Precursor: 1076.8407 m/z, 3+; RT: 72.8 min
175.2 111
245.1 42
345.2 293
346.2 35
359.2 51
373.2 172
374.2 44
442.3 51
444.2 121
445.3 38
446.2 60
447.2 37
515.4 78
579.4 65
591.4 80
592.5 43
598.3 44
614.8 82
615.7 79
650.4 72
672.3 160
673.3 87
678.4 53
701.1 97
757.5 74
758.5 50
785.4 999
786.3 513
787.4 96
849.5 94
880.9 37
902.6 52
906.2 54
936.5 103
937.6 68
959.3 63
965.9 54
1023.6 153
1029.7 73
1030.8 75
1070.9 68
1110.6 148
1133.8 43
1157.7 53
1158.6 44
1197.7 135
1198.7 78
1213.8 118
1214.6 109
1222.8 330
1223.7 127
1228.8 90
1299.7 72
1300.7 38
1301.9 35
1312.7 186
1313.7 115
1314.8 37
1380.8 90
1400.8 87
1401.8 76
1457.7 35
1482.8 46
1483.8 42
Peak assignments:
| m/z | ion |
|---|---|
| 175.2 | y1 +R |
| 345.2 | y3 +GL |
| 444.2 | y4 +V |
| 591.4 | y5 +F |
| 678.4 | y6 +S |
| 849.5 | y8 +GN |
| 936.5 | y9 +S |
| 1023.6 | y10 +S |
| 1110.6 | y11 +S |
| 1197.7 | y12 +S |
| 1312.7 | y13 +D |
| 1482.8 | y15 +GL |
| 1222.8 | y25²⁺ |
| 359.2 | b3 +RSD |
| 446.2 | b4 +S |
| 672.3 | b6 +PE |
| 785.4 | b7 +I |
| 1029.7 | b9 +PF |
| 1157.7 | b10 +Q |
| 579.4 | b10²⁺ |
| 1228.8 | b11 +A |
| 614.8 | b11²⁺ |
| 1299.7 | b12 +A |
| 650.4 | b12²⁺ |
| 1400.8 | b13 +T |
| 701.1 | b13²⁺ |
| 1457.7 | b14 +G |
| 902.6 | b18²⁺ |
| 906.2 | y19-H2O²⁺ |
| 1213.8 | y25-H2O²⁺ |
| 445.3 | y4 M+1 |
| 673.3 | b6 M+1 |
| 786.3 | b7 M+1 |
| 937.6 | y9 M+1 |
| 1158.6 | b10 M+1 |
| 1198.7 | y12 M+1 |
| 1300.7 | b12 M+1 |
| 1313.7 | y13 M+1 |
| 1401.8 | b13 M+1 |
| 1483.8 | y15 M+1 |
Match: RSDSPEIPFQAATGSSDGLDSSSSGNSFVGLR
Confidence: 0.99
Calculated mass: 3227.4967 Da; Backbone bonds with an ion: 23 of 31; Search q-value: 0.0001; Observed mass: 3227.500 Da

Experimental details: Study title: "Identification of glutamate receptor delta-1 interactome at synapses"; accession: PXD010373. Species of origin: Mus musculus. Experimental condition: strain: Swiss; material: brain synaptic membrane fraction; time: postnatal day 15; extract: immunoprecipitation, on-bead tryptic digest. enzyme=trypsin. Spectra from Orbitrap Fusion Lumos, fragmentation method HCD. Fragment tolerance: 0.5 m/z.